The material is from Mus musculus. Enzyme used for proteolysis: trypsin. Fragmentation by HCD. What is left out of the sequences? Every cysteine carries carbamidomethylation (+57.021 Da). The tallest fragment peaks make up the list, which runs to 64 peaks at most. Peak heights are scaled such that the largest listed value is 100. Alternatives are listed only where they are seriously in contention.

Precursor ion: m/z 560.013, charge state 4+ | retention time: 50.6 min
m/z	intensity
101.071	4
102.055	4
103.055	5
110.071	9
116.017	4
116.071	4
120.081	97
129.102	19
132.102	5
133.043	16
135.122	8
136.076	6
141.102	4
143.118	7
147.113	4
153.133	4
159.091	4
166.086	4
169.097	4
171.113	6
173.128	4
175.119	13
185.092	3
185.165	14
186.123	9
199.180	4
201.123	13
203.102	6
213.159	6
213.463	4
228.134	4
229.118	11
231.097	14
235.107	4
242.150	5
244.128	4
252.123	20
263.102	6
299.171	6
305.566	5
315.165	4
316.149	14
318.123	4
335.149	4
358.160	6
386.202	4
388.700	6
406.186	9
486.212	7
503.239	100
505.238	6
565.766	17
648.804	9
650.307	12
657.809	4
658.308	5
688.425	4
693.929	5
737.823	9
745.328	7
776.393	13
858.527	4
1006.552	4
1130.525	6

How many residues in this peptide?
Residues: 19.

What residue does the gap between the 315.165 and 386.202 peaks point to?
Gap: 71.037 | Match: alanine (A) | Residue mass: 71.037

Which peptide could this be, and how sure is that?
1) GKEAPFTHFDPSCLFPACR (prob. 0.99)

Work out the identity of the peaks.
102.06 imm. E | 110.07 imm. H | 120.08 imm. F | 133.04 imm. C(cam) | 169.10 b(2)-NH3 | 175.12 y(1) | 185.09 b(4)-NH3 2+ | 186.12 b(2) | 235.11 int FD-CO | 252.12 y(4) 2+ | 263.10 int FD | 315.17 b(3) | 318.12 y(2)-NH3 | 335.15 y(2) | 386.20 b(4) | 406.19 y(3) | 486.21 y(4)-NH3 | 503.24 y(4) | 565.77 b(10) 2+ | 648.80 b(12)-H2O 2+ | 650.31 y(5) | 657.81 b(12) 2+ | 658.31 b(12) 2+ M+1 | 737.82 b(13) 2+ | 745.33 int PFTHFD | 1130.53 b(10)

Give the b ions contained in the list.
b2, b3, b4, b10, b12 and b13.

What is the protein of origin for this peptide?
Carbonic anhydrase 3 (Ca3, P16015), residues 170 to 188.

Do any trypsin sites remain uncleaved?
1, after K2.

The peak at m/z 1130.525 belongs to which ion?
The peak at m/z 1130.525 belongs to b(10), i.e. the first 10 residues (GKEAPFTHFD), charge 1+.